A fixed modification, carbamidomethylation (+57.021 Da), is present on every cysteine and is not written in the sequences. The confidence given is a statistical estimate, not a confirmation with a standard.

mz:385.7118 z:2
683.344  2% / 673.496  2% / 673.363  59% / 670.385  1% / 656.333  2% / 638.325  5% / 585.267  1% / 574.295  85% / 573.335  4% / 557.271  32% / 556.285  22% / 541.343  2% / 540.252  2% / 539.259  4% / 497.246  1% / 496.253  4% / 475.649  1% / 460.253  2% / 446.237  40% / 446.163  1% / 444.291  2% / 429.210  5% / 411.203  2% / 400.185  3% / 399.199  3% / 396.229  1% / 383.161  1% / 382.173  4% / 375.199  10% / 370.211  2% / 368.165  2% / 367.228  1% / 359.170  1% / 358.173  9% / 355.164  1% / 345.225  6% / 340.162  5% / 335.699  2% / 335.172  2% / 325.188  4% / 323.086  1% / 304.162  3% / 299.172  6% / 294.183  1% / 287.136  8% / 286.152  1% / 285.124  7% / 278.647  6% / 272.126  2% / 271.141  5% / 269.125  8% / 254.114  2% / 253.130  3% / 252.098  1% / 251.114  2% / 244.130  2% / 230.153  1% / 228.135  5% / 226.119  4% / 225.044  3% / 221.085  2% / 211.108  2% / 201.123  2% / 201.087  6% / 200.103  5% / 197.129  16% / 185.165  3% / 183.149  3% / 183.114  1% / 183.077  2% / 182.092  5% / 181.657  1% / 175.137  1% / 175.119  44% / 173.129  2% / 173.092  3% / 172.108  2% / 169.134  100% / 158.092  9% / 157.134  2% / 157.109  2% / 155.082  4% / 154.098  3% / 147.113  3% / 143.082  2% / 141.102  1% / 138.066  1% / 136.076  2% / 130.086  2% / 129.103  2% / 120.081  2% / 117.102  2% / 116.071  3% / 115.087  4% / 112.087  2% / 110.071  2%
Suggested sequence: PVQAAER
Probability: 99%
Modified residues: none
Molecular formula: C32H55N11O11
Share of listed intensity explained: 77%
Cleavages seen: 6 of 6
Protein match: Antitoxin VapB47 (vapB47, P9WF23)
Species: Mycobacterium tuberculosis
Measured neutral mass: 769.409 Da
Peaks accounted for:
mz,ion
112.087,imm(R-NH3)
115.087,int. AA-CO
143.082,int. AA
157.109,y1-H2O+
158.092,y1-NH3+
169.134,a2+
172.108,int. QA-CO
173.092,int. AE-CO
175.119,y1+
183.077,int. AE-H2O
197.129,b2+
200.103,int. QA
201.087,int. AE
228.135,int. VQ
254.114,int. AAE-H2O
271.141,int. QAA
272.126,int. AAE
278.647,y5-H2O++
286.152,y2-H2O+
287.136,y2-NH3+
299.172,int. VQA
304.162,y2+
325.188,b3+
358.173,y3-NH3+
370.211,int. VQAA
375.199,y3+
396.229,b4+
400.185,int. QAAE
429.210,y4-NH3+
446.237,y4+
556.285,y5-H2O+
557.271,y5-NH3+
574.295,y5+
656.333,y6-NH3+
673.363,y6+

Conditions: Organism: Mycobacterium tuberculosis H37Rv. enzyme=trypsin. Measurements were performed with Orbitrap Eclipse as the instrument.